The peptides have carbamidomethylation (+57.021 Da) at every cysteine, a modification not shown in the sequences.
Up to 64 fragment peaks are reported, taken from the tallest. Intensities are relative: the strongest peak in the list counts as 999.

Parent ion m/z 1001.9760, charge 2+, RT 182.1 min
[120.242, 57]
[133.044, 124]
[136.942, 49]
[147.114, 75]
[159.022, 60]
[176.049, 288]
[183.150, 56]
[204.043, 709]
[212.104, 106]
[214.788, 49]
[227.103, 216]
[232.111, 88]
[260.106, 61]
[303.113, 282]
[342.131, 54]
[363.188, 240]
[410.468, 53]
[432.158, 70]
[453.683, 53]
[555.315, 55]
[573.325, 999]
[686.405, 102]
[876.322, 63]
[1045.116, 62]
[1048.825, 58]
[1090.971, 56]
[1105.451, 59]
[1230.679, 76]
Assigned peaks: 147.114 = y1 +K, 363.188 = y3 +TD, 573.325 = y5 +PL, 686.405 = y6 +L, 1230.679 = y11, 204.043 = b1 +[Carbamyl]-C, 303.113 = b2 +V, 432.158 = b3 +E, 555.315 = y5-H2O, 176.049 = a1, 227.103 = PE internal, 342.131 = EDP internal, 133.044 = immonium C(cam)
Suggested sequence: [Carbamyl]-CVEDPETGLCLLPLTDK, 0.90
Modifications: carbamylation on the N-terminus; Monoisotopic mass: 2001.9387 Da; Mass error: -0.6 ppm; Matched intensity: 78%; Bond coverage: 8 of 16; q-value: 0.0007; From protein: Plectin (PLEC, Q15149); Measured neutral mass: 2001.937 Da; Order not shown by the fragments: D4-E6, T7-L11, P13-L14, T15-D16

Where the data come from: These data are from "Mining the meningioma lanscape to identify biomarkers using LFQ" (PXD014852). The sample material stems from Homo sapiens. Label-free global proteomics of surgically resected meningioma tissue and non-tumor controls (dura and arachnoid mater) from individual patients, analysed by WHO grade and radiological parameters to find prognostic markers. This deposit contains a single run from a meningioma tissue sample. Protease for the digest: trypsin. The peptide ions were fragmented by HCD; the mass spectrometer was Q Exactive.